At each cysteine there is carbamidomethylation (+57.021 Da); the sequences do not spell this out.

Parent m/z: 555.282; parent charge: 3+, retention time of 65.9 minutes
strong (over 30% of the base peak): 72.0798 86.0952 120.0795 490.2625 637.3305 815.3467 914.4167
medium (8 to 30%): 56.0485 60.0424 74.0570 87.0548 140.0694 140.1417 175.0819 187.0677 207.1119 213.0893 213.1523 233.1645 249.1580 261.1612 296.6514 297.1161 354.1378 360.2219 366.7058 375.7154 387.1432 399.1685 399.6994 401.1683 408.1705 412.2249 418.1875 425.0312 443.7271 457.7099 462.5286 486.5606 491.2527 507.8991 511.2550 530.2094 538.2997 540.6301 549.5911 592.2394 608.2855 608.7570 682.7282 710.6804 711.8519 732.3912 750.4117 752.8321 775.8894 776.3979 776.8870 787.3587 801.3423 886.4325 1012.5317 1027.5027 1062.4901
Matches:
1. IEERDDGVLFSLDR	90%
PTMs: none | Intensity explained: 51% | From protein: Glutamyl-tRNA(Gln) amidotransferase subunit E (gatE, I3R8K8) | Taxon: Haloferax mediterranei
Ion assignments:
72.0798,imm V
86.0952,imm L/I
120.0795,imm F
233.1645,int. LF-CO
261.1612,int. LF
366.7058,y6-H2O^2
375.7154,y6^2
399.1685,b7-H2O^2
457.7099,b8^2
490.2625,y4
511.2550,b4-NH3
637.3305,y5
732.3912,y6-H2O
750.4117,y6
775.8894,y13^2
776.3979,y13^2 M+1
787.3587,a7
815.3467,b7
914.4167,b8
1027.5027,b9

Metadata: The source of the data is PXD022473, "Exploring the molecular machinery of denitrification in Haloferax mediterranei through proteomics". The sample was taken from Haloferax mediterranei ATCC 33500. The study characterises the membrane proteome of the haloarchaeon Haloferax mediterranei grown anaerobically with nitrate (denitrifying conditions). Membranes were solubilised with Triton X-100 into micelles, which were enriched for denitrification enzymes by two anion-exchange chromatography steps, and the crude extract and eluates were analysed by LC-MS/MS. Sample details: strain: R-4 (ATCC 33500); material: membrane fraction (detergent micelles); genotype: wild type; treatment: anaerobic with 50 mM nitrate (denitrifying); time: 6 days anaerobic incubation; medium: 20% salt water with 0.5% yeast extract; extract: Triton X-100 solubilised membrane proteins; method: reversed-phase peptide LC, positive ESI QTOF, Auto MS/MS. The peptides come from proteins digested with trypsin. The method of fragmentation was CID.